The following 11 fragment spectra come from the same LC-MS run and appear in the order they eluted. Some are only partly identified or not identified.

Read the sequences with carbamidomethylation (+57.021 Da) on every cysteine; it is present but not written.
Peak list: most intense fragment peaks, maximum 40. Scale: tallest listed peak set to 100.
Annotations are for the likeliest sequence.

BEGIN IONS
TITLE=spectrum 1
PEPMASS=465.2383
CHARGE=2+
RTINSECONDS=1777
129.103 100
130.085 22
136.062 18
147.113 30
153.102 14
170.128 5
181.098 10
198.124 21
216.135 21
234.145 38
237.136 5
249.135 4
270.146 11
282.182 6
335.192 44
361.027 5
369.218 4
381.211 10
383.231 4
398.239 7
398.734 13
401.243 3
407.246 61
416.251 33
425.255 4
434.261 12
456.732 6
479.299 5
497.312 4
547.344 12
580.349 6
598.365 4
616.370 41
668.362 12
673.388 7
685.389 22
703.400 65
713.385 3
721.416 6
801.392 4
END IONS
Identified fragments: 129.103: y1-18, 130.085: y1-17, 147.113: y1, 198.124: b2-18, 216.135: b2, 234.145: y2, 335.192: y3, 398.239: b4-98, 401.243: internal-LVTS, 416.251: prec-98^2+, 434.261: y4, 497.312: b5-98, 547.344: y5, 616.370: y6-98, 685.389: b7-98, 703.400: y7-98
Peptide: KSS(ph)LVTSK
Confidence: 0.80
Lower-ranked matches: KS(ph)SLVTSK [0.15]
Protein: Alpha-endosulfine (ENSA, O43768) | Observed mass: 928.462 Da

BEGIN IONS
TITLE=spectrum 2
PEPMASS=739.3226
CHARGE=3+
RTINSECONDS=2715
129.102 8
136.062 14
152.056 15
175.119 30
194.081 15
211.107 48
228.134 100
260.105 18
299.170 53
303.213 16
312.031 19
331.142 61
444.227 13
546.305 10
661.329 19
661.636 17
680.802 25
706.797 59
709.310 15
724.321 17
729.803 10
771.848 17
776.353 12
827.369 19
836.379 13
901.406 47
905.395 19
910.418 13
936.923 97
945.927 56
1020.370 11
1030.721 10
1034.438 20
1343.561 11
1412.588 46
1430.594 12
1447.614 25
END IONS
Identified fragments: 175.119: y1, 211.107: b2-17, 228.134: b2, 260.105: internal-MQ, 299.170: b3, 303.213: y2, 331.142: internal-QAM, 444.227: internal-AMQI, 546.305: y4, 661.329: y5, 680.802: y11-98^2+, 724.321: y12-98^2+, 776.353: y6, 905.395: y7, 910.418: y15-98^2+, 945.927: y16-98^2+, 1034.438: y8
Peptide: VQAMQISS(ph)EKEEDDNEKR
Confidence: 0.98
Lower-ranked matches: none
Mods: phosphorylation on S8 | Elemental formula: C85H143N26O39PS | Protein: Protein CDV3 homolog (CDV3, Q9UKY7) | Observed mass: 2214.946 Da | Order not shown by the fragments: V1-Q2, M4-K10, N15-E16

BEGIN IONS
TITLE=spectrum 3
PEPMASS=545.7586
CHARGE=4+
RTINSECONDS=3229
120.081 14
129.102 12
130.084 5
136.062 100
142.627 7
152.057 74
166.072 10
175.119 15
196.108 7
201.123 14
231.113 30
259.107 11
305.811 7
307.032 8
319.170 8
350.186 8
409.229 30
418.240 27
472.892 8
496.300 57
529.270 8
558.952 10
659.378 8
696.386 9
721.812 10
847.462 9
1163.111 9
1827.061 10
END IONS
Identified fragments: 120.081: Imm-F, 175.119: y1, 259.107: b2-17, 319.170: y3, 418.240: y4, 529.270: y5-17, 659.378: y6, 696.386: y13^2+
Peptide: QFDSSGS(ph)PAKPHTTLQVSGR
Confidence: 0.55
Lower-ranked matches: QFDS(ph)SGSPAKPHTTLQVSGR [0.15]; QFDSS(ph)GSPAKPHTTLQVSGR [0.15]
Protein: Partner and localizer of BRCA2 (PALB2, Q86YC2) | Observed mass: 2179.005 Da

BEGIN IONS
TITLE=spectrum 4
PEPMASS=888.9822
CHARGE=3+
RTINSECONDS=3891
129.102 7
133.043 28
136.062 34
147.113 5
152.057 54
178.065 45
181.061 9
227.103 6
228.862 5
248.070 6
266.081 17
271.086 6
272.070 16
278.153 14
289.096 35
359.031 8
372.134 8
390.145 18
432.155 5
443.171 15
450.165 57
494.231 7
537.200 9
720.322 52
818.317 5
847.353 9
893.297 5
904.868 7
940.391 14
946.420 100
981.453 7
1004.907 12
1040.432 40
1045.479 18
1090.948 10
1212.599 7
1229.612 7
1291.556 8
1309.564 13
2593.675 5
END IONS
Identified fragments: 129.102: y1-18, 133.043: a1, 147.113: y1, 227.103: internal-PE, 271.086: b2-18, 272.070: b2-17, 278.153: y2, 289.096: b2, 372.134: b3-18, 390.145: b3, 443.171: b4-18, 494.231: y4, 720.322: y6, 946.420: y8, 1045.479: y9
Peptide: CQTAEADS(ph)ES(ph)DHEVPEPESEMK
Confidence: 0.85
Lower-ranked matches: none
Mods: phosphorylation on S8 and phosphorylation on S10 | Elemental formula: C99H155N27O51P2S2 | Protein: Condensin complex subunit 3 (NCAPG, Q9BPX3) | Observed mass: 2663.925 Da | Order not shown by the fragments: C1-Q2, A4-E13, P15-E16, P17-E18, S19-E20

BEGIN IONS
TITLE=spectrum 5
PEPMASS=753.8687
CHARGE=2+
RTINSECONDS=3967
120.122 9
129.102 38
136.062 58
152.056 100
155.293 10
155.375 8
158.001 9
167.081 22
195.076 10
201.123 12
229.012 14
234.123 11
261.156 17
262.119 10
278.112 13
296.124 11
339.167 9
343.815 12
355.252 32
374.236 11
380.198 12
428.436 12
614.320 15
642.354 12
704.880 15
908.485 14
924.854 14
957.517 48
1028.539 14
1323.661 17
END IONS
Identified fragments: 129.102: y1-18, 261.156: y2, 374.236: y3, 704.880: prec-98^2+, 957.517: y9, 1028.539: y10
Peptide: IS(ph)PTAGNQNGLLNK
Confidence: 0.65
Lower-ranked matches: ISPT(ph)AGNQNGLLNK [0.25]
Protein: Autism susceptibility gene 2 protein (AUTS2, Q8WXX7) | Observed mass: 1505.723 Da

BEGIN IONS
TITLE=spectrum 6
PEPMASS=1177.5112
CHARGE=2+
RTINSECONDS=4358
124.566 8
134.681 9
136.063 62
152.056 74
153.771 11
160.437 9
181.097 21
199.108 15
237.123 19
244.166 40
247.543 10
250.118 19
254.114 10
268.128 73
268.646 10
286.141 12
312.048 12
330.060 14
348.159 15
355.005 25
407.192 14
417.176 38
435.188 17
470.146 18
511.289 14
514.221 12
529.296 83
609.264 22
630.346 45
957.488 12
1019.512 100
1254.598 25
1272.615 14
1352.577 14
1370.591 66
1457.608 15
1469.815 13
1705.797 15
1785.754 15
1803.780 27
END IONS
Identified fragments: 237.123: a2, 244.166: y2, 268.128: internal-PTS-18, 286.141: internal-PTS, 348.159: internal-PSY, 435.188: internal-SPSY, 511.289: y5-18, 529.296: y5, 630.346: y6, 1019.512: y9, 1272.615: y12-98, 1352.577: y12-18, 1370.591: y12, 1457.608: y13
Peptide: YTPTSPSYSPSS(ph)PEYTPTSPK
Confidence: 0.80
Lower-ranked matches: YTPTSPSYSPS(ph)SPEYTPTSPK [0.05]
Protein: DNA-directed RNA polymerase II subunit RPB1 (POLR2A, P24928) | Observed mass: 2353.008 Da

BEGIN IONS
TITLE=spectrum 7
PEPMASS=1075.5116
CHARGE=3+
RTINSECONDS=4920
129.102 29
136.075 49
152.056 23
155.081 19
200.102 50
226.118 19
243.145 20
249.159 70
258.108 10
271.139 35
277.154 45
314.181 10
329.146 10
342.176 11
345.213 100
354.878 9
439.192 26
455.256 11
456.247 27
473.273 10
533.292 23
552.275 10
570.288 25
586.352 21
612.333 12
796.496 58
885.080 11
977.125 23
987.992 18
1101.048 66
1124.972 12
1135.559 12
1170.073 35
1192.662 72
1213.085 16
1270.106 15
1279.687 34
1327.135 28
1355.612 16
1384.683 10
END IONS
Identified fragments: 129.102: y1-18, 155.081: internal-PG, 200.102: b3, 226.118: internal-QP, 243.145: a4, 258.108: internal-AAD, 271.139: b4, 314.181: a5, 329.146: internal-AAAD, 342.176: b5, 345.213: y3, 439.192: b6-18, 455.256: y4-18, 456.247: y4-17, 473.273: y4, 552.275: b7-18, 570.288: b7, 586.352: y5, 796.496: y7, 987.992: y20^2+, 1101.048: y22^2+, 1135.559: y23-98^2+, 1192.662: y12, 1279.687: y13, 1384.683: y27^2+
Peptide: GAAAADLLSSS(ph)PESQHGGTQSPGGGQPLLQPTK
Confidence: 0.80
Lower-ranked matches: GAAAADLLS(ph)SSPESQHGGTQSPGGGQPLLQPTK [0.05]
Protein: Tyrosine-protein phosphatase non-receptor type 23 (PTPN23, Q9H3S7) | Observed mass: 3223.513 Da

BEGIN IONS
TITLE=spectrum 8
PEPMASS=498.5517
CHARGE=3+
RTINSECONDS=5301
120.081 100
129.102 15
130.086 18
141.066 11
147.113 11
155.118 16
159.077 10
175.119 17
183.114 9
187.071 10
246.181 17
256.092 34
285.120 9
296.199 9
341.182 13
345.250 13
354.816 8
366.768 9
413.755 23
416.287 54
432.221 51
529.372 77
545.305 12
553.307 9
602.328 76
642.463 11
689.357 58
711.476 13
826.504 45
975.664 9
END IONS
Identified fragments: 120.081: Imm-F, 175.119: y1, 285.120: b3-98, 432.221: y3, 545.305: y4, 602.328: y5, 689.357: y6
Peptide: S(ph)QSFAGFSGLQER
Confidence: 0.75
Lower-ranked matches: SQS(ph)FAGFSGLQER [0.20]
Protein: Rho family-interacting cell polarization regulator 2 (RIPOR2, Q9Y4F9) | Observed mass: 1492.633 Da

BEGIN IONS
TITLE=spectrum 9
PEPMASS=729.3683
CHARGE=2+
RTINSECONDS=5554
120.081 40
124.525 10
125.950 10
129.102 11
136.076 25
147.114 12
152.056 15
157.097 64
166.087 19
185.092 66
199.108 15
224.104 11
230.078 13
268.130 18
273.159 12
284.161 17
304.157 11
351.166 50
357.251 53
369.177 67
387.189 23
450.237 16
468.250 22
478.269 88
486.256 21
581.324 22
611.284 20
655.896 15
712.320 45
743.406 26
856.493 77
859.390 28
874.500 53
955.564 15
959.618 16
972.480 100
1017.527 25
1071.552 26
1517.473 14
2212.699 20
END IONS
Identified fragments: 120.081: Imm-F, 129.102: y1-18, 147.114: y1, 157.097: a2, 185.092: b2, 199.108: internal-PT, 268.130: b3-18, 357.251: y3, 369.177: b4-18, 387.189: b4, 468.250: b5-18, 486.256: b5, 581.324: b6-18, 611.284: y5, 712.320: y6, 859.390: y7, 874.500: y8-98, 972.480: y8, 1071.552: y9
Peptide: SPTTVLFTSS(ph)PIK
Confidence: 0.80
Lower-ranked matches: SPTTVLFTS(ph)SPIK [0.15]
Protein: DNA-binding protein RFX7 (RFX7, Q2KHR2) | Observed mass: 1456.722 Da

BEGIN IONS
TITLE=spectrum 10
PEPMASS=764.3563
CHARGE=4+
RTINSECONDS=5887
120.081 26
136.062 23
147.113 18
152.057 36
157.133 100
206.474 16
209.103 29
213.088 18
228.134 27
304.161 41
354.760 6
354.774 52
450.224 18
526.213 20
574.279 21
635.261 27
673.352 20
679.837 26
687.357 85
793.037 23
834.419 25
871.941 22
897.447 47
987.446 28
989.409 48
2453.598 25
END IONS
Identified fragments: 209.103: b2, 304.161: y2, 450.224: b8^2+, 574.279: b5, 635.261: y5, 687.357: b6, 897.447: y16-98^2+, 989.409: y8
Peptide: AHLDHIPDYTPPLLTTIS(ph)PEQESDER
Confidence: 0.60
Lower-ranked matches: AHLDHIPDYTPPLLTT(ph)ISPEQESDER [0.15]; AHLDHIPDYTPPLLT(ph)TISPEQESDER [0.10]; AHLDHIPDYT(ph)PPLLTTISPEQESDER [0.05]
Protein: CLK4-associating serine/arginine rich protein (CLASRP, Q8N2M8) | Observed mass: 3053.396 Da

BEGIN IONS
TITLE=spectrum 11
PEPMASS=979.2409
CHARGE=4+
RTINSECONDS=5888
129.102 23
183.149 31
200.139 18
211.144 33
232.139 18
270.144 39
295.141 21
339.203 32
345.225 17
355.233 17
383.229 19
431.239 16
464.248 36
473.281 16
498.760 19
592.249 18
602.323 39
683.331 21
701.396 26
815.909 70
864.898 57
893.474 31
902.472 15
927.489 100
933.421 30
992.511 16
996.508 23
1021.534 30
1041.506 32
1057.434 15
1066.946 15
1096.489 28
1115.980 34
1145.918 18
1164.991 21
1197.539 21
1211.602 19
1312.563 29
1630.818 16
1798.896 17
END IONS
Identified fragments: 183.149: internal-PL-28, 211.144: internal-PL, 232.139: y2, 270.144: b3, 339.203: internal-PLQ, 345.225: y3, 355.233: a4, 383.229: b4, 464.248: y8^2+, 473.281: y4, 498.760: y9-98^2+, 602.323: y5, 701.396: y6, 815.909: y15-98^2+, 864.898: y15^2+, 927.489: y8, 992.511: y19-98^2+, 996.508: y9-98, 1041.506: y19^2+, 1211.602: y11-98, 1630.818: y15-98, 1798.896: y17-98
Peptide: TAPLPPASQTTPLQMALNGKPAPPPQSQS(ph)PEVEQLGR
Confidence: 0.90
Lower-ranked matches: none
Mods: phosphorylation on S29 | Elemental formula: C167H274N47O57PS | Protein: Nuclear pore complex protein Nup98-Nup96 (NUP98, P52948) | Observed mass: 3912.934 Da | Order not shown by the fragments: T1-P3, P5-N18, G19-A22, P23-S29, P30-E31, G36-R37

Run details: Sample from Homo sapiens. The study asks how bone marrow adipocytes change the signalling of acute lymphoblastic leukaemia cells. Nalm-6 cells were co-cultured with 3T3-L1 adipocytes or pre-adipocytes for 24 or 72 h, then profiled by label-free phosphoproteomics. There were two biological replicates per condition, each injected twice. Enzymatic digestion was performed using trypsin. The instrument was Q Exactive.